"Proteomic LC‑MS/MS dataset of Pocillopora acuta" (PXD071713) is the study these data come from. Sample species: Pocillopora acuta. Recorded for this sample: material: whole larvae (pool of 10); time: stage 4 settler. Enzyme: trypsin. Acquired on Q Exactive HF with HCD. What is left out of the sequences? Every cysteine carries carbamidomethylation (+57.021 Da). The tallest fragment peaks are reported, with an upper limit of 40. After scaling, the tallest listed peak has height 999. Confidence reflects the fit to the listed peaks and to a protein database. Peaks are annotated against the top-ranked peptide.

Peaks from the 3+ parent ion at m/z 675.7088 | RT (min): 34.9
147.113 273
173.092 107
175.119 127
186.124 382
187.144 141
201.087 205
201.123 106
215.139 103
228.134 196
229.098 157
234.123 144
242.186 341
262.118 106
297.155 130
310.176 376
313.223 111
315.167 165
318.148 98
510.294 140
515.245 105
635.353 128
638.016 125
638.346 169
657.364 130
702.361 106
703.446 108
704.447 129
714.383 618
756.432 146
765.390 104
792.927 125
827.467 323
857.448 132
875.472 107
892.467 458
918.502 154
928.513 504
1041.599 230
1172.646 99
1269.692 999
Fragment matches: y11 at 1269.692, y6 at 714.383, y8 at 928.513, y16 2+ at 892.467, internal GK at 186.124, y2 at 310.176, b2 at 242.186, y7 at 827.467, y1 at 147.113, y9 at 1041.599, internal AE at 201.087, y17 3+ iso1 at 638.346, internal EGK at 315.167, internal PM at 229.098, b7 at 756.432, internal LT-CO at 187.144, y4 at 510.294, y5 at 657.364, internal EGK-H2O at 297.155, y11 2+ at 635.353, y17 3+ at 638.016, b15-H2O 2+ at 792.927, b3 at 313.223, internal AE-CO at 173.092, internal SI at 201.123, internal LT at 215.139, y10 at 1172.646
Putative IDs:
  LKAEEGKPMLTIGFSIYK | firm
Formula: C94H153N21O26S
Calculated monoisotopic mass: 2024.1016 Da
Precursor error: +1.4 ppm
Explained intensity: 81%
Cleavages seen: 13 of 17